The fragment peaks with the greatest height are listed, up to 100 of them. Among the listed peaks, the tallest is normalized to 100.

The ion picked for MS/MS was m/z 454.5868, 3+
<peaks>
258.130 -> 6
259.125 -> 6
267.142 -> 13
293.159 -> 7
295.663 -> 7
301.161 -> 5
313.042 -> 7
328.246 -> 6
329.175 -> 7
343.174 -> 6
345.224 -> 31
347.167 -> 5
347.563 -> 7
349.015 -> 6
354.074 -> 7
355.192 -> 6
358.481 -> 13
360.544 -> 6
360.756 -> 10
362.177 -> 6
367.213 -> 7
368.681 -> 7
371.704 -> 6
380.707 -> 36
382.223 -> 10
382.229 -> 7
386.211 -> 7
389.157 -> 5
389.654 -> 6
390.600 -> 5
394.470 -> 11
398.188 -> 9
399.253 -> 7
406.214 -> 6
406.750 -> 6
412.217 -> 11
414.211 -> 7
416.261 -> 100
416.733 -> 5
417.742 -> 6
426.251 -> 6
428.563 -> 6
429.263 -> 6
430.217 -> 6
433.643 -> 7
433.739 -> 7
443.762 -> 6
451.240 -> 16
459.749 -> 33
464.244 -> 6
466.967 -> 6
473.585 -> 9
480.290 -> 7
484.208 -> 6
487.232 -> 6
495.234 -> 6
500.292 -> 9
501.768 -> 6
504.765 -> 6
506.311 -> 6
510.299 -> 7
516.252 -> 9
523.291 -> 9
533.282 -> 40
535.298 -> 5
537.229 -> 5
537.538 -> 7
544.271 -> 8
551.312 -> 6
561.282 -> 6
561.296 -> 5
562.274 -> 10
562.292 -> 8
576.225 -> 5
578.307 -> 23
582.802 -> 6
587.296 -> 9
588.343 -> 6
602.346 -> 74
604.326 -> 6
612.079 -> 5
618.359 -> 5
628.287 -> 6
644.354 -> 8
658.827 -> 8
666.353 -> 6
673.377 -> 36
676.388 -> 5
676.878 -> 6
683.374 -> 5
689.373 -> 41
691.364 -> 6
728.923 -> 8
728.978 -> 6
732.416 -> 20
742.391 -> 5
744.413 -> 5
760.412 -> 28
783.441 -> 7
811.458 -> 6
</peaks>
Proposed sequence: GERAFKAWAVAR
Confidence: 0.99
Modified residues: none | Molecular formula: C62H96N20O15 | Precursor error: +1.6 ppm | Bonds covered: 8 of 11 | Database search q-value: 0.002 | Observed mass: 1360.739 Da | Residues the ladder does not order: G1-E2, V10-R12
Fragment ions: y5-NH3++ = 293.16 | b3 = 343.17 | y3 = 345.22 | b7-H2O++ = 371.70 | b7++ = 380.71 | b4 = 414.21 | y4 = 416.26 | y9++ = 510.30 | a5 = 533.28 | b5 = 561.28 | y10++ = 588.34 | y5 = 602.35 | y11-NH3++ = 644.35 | y6 = 673.38 | b6 = 689.37 | a7 = 732.42 | b7-H2O = 742.39 | b7 = 760.41

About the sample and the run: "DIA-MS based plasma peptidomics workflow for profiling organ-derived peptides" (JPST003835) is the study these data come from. The biological source of the sample is Mus musculus. Sample conditions: material: muscle; extract: endogenous peptide extract. There was no protease digestion in this experiment. The measurements were made on timsTOF HT.